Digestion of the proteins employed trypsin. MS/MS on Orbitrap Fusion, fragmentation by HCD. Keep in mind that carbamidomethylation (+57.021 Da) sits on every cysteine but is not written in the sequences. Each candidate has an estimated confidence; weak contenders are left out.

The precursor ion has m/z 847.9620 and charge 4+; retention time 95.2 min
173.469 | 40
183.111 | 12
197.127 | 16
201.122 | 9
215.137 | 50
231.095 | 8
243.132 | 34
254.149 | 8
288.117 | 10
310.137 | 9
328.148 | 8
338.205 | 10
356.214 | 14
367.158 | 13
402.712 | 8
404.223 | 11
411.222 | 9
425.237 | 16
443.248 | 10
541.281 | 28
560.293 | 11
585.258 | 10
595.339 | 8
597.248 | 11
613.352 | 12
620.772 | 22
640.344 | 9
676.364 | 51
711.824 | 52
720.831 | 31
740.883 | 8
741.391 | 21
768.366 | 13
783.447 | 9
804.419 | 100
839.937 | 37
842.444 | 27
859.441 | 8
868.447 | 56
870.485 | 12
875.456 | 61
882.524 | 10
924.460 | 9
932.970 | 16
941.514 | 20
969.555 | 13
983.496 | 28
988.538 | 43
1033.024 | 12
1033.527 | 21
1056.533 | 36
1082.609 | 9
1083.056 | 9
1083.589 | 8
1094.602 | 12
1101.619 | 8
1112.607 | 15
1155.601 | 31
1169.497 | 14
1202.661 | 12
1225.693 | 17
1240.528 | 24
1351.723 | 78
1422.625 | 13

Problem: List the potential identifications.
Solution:
* EIISPLTTLSGIVVTEGPTEPVVDVTTVHTQR [near certain]

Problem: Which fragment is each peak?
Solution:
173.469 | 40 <unassigned>
183.111 | 12 <internal IS-H2O>
197.127 | 16 <internal PV>
201.122 | 9 <internal IS>
215.137 | 50 <a2>
231.095 | 8 <internal TE>
243.132 | 34 <b2>
254.149 | 8 <unassigned>
288.117 | 10 <internal TEG>
310.137 | 9 <internal PTE-H2O>
328.148 | 8 <internal PTE>
338.205 | 10 <b3-H2O>
356.214 | 14 <b3>
367.158 | 13 <unassigned>
402.712 | 8 <unassigned>
404.223 | 11 <y3>
411.222 | 9 <internal PVVD>
425.237 | 16 <b4-H2O>
443.248 | 10 <b4>
541.281 | 28 <y4>
560.293 | 11 <y15+++>
585.258 | 10 <unassigned>
595.339 | 8 <unassigned>
597.248 | 11 <unassigned>
613.352 | 12 <internal PLTTLS>
620.772 | 22 <unassigned>
640.344 | 9 <y5>
676.364 | 51 <y12++>
711.824 | 52 <unassigned>
720.831 | 31 <unassigned>
740.883 | 8 <y13++>
741.391 | 21 <y6>
768.366 | 13 <unassigned>
783.447 | 9 <unassigned>
804.419 | 100 <unassigned>
839.937 | 37 <y15++>
842.444 | 27 <y7>
859.441 | 8 <y16-H2O++>
868.447 | 56 <y16++>
870.485 | 12 <unassigned>
875.456 | 61 <unassigned>
882.524 | 10 <unassigned>
924.460 | 9 <y17-NH3++>
932.970 | 16 <y17++>
941.514 | 20 <y8>
969.555 | 13 <unassigned>
983.496 | 28 <y18++>
988.538 | 43 <unassigned>
1033.024 | 12 <y19++>
1033.527 | 21 <y19++ M+1>
1056.533 | 36 <y9>
1082.609 | 9 <unassigned>
1083.056 | 9 <unassigned>
1083.589 | 8 <unassigned>
1094.602 | 12 <b11-H2O>
1101.619 | 8 <unassigned>
1112.607 | 15 <b11>
1155.601 | 31 <y10>
1169.497 | 14 <unassigned>
1202.661 | 12 <unassigned>
1225.693 | 17 <b12>
1240.528 | 24 <unassigned>
1351.723 | 78 <y12>
1422.625 | 13 <unassigned>

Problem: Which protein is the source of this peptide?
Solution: Collagen alpha-3(VI) chain-like protein (ROHU_018803, A0A498NB91), residues 404 to 435.

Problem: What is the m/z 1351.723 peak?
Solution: The signal at m/z 1351.723 corresponds to y12, namely the last 12 residues (PVVDVTTVHTQR), charge 1+.

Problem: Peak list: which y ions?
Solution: y3, y4, y5, y6, y7, y8, y9, y10, y12, y13, y15, y16, y17, y18 and y19.